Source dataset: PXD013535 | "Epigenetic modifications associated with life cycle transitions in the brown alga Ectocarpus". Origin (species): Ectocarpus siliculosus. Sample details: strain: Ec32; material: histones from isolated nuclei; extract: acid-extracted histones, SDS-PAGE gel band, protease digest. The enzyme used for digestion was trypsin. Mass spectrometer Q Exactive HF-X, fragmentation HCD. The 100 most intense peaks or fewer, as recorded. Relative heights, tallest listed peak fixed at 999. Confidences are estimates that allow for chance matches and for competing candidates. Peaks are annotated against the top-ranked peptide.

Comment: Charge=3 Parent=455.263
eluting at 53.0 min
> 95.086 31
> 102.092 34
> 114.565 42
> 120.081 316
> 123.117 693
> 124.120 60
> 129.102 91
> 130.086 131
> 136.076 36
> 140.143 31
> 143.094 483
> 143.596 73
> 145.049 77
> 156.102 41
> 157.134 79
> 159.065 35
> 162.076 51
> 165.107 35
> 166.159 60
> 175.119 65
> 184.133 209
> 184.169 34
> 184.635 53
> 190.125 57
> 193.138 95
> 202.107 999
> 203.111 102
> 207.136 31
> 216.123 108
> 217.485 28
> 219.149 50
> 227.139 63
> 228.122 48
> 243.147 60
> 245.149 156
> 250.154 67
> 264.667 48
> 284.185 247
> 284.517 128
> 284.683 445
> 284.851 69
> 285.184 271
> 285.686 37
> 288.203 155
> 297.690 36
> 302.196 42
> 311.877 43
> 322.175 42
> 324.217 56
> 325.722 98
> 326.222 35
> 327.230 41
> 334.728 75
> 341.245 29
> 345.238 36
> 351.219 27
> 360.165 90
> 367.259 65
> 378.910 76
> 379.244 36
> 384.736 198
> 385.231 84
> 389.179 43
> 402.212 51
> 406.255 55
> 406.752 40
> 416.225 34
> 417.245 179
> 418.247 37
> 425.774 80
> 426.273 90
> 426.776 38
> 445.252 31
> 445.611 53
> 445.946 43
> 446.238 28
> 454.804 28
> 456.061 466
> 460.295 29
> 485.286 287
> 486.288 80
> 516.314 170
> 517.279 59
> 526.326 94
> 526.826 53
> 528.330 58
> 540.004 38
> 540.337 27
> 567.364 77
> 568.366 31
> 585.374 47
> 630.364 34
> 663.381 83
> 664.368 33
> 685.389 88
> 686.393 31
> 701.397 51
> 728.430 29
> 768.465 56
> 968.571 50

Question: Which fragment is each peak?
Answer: 120.081 -> immonium F, 417.245 -> y3, 516.314 -> y4, 288.203 -> y2, 663.381 -> y5, 157.134 -> a2, 175.119 -> y1, 517.279 -> y9-H2O^2+, 701.397 -> b7, 418.247 -> y3 M+1, 136.076 -> immonium Y, 630.364 -> b6, 416.225 -> b8-NH3^2+

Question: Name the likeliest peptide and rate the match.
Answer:
  AIKPYGAFVEIR: 0.99

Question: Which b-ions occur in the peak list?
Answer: b6 and b7.

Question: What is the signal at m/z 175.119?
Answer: mz=175.119; ion=y1; description=the last residue (R), charge 1+

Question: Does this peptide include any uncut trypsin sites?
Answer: No, none.